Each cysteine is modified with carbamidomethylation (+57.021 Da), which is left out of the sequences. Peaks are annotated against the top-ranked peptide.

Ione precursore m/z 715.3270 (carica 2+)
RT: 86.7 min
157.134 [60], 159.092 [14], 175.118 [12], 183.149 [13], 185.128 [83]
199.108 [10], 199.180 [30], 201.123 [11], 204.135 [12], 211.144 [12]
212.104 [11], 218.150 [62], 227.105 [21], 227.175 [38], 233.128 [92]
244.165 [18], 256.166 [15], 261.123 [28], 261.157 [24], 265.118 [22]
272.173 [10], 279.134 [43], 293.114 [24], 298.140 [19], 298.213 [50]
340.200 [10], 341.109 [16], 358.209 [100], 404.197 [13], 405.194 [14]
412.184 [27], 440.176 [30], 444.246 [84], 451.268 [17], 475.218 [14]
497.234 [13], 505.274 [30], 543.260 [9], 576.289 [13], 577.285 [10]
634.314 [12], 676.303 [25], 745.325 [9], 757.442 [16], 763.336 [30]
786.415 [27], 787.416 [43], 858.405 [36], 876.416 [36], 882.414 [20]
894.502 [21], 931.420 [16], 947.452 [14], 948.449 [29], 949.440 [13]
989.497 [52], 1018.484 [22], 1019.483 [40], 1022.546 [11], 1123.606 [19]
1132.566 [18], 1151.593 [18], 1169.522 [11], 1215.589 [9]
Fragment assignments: 204.135 [y2], 261.157 [y3], 358.209 [y4], 505.274 [y5], 634.314 [y6], 1169.522 [y10], 261.123 [b2], 233.128 [a2], 159.092 [immonium W]
Peptide matches:
1. PYEGYWEFPGGK, confident, 98%
Elemental formula: C70H88N14O19 | Calculated mass: 1428.6350 Da | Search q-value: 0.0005

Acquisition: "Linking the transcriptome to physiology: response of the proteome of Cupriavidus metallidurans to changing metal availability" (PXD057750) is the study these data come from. Taxonomy: Cupriavidus metallidurans CH34. Recorded for this sample: medium: Tris-buffered mineral salt medium with sodium gluconate. Digestion: trypsin. Instrument: Orbitrap Exploris 480; fragmentation: HCD.